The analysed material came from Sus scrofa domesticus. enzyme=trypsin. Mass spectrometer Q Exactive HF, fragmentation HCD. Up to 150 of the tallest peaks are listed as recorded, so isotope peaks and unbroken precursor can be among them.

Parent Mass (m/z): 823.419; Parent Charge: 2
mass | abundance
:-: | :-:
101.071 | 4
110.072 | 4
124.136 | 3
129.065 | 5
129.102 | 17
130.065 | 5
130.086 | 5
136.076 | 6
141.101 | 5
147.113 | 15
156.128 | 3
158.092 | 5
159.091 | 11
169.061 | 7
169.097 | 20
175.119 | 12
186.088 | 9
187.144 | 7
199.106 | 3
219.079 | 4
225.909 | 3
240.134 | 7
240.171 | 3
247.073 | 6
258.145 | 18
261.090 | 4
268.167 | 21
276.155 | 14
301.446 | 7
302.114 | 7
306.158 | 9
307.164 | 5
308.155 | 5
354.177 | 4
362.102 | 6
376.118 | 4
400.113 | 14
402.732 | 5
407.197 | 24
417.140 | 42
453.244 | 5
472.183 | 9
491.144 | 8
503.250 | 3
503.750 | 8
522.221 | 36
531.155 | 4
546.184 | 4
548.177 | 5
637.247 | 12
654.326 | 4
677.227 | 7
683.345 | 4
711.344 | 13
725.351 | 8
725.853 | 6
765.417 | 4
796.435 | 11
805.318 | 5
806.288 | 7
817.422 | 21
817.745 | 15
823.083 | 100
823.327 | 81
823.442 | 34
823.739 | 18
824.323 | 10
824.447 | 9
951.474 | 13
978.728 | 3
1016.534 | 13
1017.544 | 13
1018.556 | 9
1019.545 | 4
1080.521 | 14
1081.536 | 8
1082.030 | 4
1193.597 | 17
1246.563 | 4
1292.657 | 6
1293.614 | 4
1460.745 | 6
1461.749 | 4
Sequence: GQPAVIEGELYNEVK (0.85); or something else (0.15)
Modified residues: none; Formula: C73H116N18O25; Monoisotopic mass: 1644.8359 Da; Protein: Nuclear migration protein nudC (NUDC, A0A4X1UR50); Organism: Sus scrofa; Order not shown by the fragments: G1-Q2, P3-A4, G8-E9, L10-V14
Peak labels: 101.071 (imm(Q)); 129.102 (y(1)-18); 130.086 (y(1)-17); 136.076 (imm(Y)); 147.113 (y(1)); 158.092 (a(2)); 169.061 (b(2)-17); 186.088 (b(2)); 354.177 (b(4)); 453.244 (b(5)); 765.417 (y(6)); 951.474 (y(8)); 1080.521 (y(9)); 1193.597 (y(10)); 1292.657 (y(11)); 1460.745 (y(13)); 1461.749 (y(13) M+1)